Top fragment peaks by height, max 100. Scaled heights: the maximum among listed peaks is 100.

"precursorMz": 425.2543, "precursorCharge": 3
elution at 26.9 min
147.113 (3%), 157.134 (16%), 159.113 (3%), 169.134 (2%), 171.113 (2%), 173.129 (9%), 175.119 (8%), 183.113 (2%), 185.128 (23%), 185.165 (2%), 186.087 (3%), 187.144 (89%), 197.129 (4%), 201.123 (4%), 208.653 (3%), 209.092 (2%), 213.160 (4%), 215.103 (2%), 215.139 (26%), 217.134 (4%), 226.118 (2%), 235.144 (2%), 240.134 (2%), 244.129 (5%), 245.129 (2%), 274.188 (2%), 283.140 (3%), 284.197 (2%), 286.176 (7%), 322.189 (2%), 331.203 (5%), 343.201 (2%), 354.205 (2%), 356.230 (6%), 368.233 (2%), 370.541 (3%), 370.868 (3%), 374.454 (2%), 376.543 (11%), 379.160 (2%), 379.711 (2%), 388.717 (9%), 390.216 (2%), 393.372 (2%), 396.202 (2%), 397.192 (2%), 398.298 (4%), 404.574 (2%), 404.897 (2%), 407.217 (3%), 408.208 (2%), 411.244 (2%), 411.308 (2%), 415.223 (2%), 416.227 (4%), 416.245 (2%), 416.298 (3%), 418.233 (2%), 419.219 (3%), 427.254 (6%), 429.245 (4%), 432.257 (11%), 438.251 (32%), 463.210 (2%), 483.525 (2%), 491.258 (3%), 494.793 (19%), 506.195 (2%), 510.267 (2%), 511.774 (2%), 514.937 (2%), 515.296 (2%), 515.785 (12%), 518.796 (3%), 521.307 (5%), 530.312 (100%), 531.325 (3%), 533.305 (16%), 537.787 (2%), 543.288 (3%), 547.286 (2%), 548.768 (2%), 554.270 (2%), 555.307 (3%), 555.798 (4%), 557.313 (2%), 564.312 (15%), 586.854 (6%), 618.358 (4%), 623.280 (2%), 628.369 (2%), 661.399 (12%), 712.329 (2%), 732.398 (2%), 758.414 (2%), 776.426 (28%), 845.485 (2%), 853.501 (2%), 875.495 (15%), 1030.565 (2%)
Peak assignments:
* 157.134 = internal-LA-CO
* 173.129 = internal-TV-CO
* 175.119 = y1
* 183.113 = internal-TV-H2O
* 185.128 = internal-LA
* 185.165 = internal-IV-CO
* 187.144 = a2
* 197.129 = b2-H2O
* 201.123 = internal-TV
* 213.160 = internal-IV
* 215.103 = internal-VD
* 215.139 = b2
* 244.129 = internal-DK
* 274.188 = y2
* 284.197 = internal-AIV
* 286.176 = b3
* 331.203 = y6(2+)
* 379.711 = y7-H2O(2+)
* 388.717 = y7(2+)
* 429.245 = y8-H2O(2+)
* 432.257 = y4
* 438.251 = y8(2+)
* 494.793 = y9(2+)
* 515.296 = y5-H2O
* 521.307 = y10-H2O(2+)
* 530.312 = y10(2+)
* 533.305 = y5
* 586.854 = y11(2+)
* 661.399 = y6
* 758.414 = y7-H2O
* 776.426 = y7
* 875.495 = y8
ID: TLAIVDKTGTVR
ID confidence: firm
Modified residues: none
Formula: C55H100N16O18
Monoisotopic mass: 1272.7402 Da
Matched intensity: 71%
Bond coverage: 10 of 11
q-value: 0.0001
Protein: Peroxiredoxin PRX3 (PRX3, A0A125YZK4)
Protein positions: 210-221
Measured neutral mass: 1272.741 Da
Order not shown by the fragments: G9-T10
Apparently also in the isolation window: FPGQLNSDLRK (3+, m/z 425.57): y1 147.113, b2 245.129, y3 416.298, y4 531.325, y5 618.358, y6 732.398, y7 845.485, y9 1030.565

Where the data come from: Source organism: Toxoplasma gondii ME49. Proximity-labelling proteomics in Toxoplasma gondii to map protein neighbourhoods of the inner conoid. CF5-TurboID samples were compared with cytosolic TurboID controls, and N- and C-terminal ICAT TurboID fusions were compared with matching controls, with two to three biological replicates each. Biotinylated proteins enriched on streptavidin magnetic beads, separated by SDS-PAGE, in-gel reduced, alkylated and trypsin-digested; peptides analysed by LC-MS/MS on Orbitrap Astral and Orbitrap Eclipse. Experimental condition: extract: streptavidin enrichment of biotinylated proteins, in-gel tryptic digest. The proteins had been digested by trypsin.